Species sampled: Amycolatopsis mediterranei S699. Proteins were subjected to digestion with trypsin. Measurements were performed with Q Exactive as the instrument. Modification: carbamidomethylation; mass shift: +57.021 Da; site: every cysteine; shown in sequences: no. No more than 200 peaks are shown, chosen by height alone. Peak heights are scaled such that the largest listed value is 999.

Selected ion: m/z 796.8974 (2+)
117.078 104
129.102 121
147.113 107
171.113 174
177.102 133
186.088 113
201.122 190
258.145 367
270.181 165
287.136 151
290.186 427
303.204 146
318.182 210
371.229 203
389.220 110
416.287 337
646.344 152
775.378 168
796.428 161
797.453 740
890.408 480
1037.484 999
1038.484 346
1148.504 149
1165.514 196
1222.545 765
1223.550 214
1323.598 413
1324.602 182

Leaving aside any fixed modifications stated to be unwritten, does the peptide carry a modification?
None.

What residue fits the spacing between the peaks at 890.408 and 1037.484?
A difference of 147.076 is observed; it matches phenylalanine (F), residue mass 147.068.

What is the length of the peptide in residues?
Residues: 15.

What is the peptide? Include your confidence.
LGVTGQFDEDDLGVK
Estimated probability: 0.99
Competing matches: n/a

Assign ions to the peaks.
147.113 (y1+ +K), 303.204 (y3+ +GV), 416.287 (y4+ +L), 646.344 (y6+ +DD), 775.378 (y7+ +E), 890.408 (y8+ +D), 1037.484 (y9+ +F), 1165.514 (y10+ +Q), 1222.545 (y11+ +G), 1323.598 (y12+ +T), 171.113 (b2+ +LG), 270.181 (b3+ +V), 371.229 (b4+ +T), 129.102 (y1-H2O+), 1148.504 (y10-NH3+), 186.088 (int GQ), 201.122 (int VT), 258.145 (int GVT), 287.136 (int TGQ), 1038.484 (y9+ M+1), 1223.550 (y11+ M+1), 1324.602 (y12+ M+1)

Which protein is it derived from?
ATP-binding protein (RAM_06050, A0A9R0NS94), residues 117 to 131.

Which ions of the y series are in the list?
y1, y3, y4, y6, y7, y8, y9, y10, y11 and y12.

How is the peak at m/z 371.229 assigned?
That peak, m/z 371.229, is b4+: the first 4 residues (LGVT), charge 1+.

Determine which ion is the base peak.
The annotation at m/z 1037.484 is y9+, which stands for the last 9 residues (FDEDDLGVK), charge 1+.